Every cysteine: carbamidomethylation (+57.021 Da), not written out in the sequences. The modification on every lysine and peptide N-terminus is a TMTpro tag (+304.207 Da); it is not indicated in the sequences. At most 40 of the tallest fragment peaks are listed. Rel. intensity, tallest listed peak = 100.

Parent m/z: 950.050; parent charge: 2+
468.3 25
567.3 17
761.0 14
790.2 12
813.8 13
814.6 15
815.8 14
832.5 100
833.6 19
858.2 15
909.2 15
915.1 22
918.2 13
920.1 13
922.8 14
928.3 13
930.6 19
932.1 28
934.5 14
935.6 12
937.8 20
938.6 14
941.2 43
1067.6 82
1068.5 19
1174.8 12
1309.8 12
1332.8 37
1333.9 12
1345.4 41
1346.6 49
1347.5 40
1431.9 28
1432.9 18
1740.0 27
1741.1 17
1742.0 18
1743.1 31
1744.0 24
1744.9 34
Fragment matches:
  832.5 y4
  1174.8 y8
  1332.8 y10 +GT
  1431.9 y11 +V
  468.3 b1 +Y
  567.3 b2 +V
  1067.6 b8
  814.6 y4-H2O
  930.6 y5-NH3
  934.5 b7-H2O
  941.2 parent-H2O++
  833.6 y4 iso1
  1068.5 b8 iso1
  1333.9 y10 iso1
  1432.9 y11 iso1
Peptide candidates:
1. YVGTGGIDQKPR (probable)
Chemical formula: C72[13C]14H141N19[15N]4O24
Share of listed intensity explained: 47%
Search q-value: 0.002
Measured neutral mass: 1898.085 Da

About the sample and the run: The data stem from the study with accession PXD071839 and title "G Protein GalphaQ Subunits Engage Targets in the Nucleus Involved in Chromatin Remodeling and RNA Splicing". The sample was taken from Homo sapiens. Conditions of this sample: strain: HEK293A; material: cells; extract: streptavidin pulldown of biotinylated proteins; multiplexed conditions: Galphaq(Q209L)-TurboID, Galphaq(wild type)-TurboID, TurboID-CaaX control. Protease used: trypsin. Acquired on Orbitrap Fusion with CID. MS2 resolution: low (0.5 m/z tolerance).